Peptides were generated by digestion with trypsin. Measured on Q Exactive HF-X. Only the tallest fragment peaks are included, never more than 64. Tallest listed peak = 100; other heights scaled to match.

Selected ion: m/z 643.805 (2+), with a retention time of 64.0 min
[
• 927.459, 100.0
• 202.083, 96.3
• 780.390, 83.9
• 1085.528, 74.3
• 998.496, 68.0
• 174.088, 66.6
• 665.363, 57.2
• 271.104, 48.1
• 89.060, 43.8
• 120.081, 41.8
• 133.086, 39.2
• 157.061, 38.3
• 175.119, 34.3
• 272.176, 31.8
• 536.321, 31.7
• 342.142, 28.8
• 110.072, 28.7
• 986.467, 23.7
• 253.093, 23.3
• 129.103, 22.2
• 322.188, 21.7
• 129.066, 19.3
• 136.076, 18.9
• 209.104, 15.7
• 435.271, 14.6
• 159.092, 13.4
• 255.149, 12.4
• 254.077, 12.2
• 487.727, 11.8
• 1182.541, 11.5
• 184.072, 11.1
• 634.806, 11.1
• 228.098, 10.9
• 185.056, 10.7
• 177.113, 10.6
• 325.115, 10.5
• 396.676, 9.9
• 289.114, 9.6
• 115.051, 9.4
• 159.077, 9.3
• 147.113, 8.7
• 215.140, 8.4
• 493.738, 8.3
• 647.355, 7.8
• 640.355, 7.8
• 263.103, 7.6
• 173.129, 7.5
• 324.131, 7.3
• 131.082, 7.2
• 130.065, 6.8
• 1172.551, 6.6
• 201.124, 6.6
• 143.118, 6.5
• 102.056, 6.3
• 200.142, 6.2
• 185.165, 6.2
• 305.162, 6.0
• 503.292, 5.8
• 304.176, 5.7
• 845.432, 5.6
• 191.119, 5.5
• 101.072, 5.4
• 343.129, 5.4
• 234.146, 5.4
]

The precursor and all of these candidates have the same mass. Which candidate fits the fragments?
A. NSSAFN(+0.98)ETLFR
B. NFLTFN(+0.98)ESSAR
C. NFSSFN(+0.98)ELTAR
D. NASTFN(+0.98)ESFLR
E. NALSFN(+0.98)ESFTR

Answer A: NSSAFN(+0.98)ETLFR. The b and y ion matches total 12 for A, 2 for B, 2 for C, 3 for D and 2 for E.

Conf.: confident
Matched peaks: y1 175.119, y2 322.188, y3 435.271, y4 536.321, y5 665.363, y6 780.390, y7 927.459, y8 998.496, y9 1085.528, y10 1172.551, b2 202.083, b3 289.114, y2-H2O 304.176, y2-NH3 305.162, y5-H2O 647.355, b2-H2O 184.072, b2-NH3 185.056, b3-H2O 271.104, b4-H2O 342.142, b4-NH3 343.129, a2 174.088, prec-H2O(2+) 634.806, int SA-CO 131.082, int SA 159.077, int TL 215.140, int FN(+0.98) 263.103, immonium E 102.056, immonium F 120.081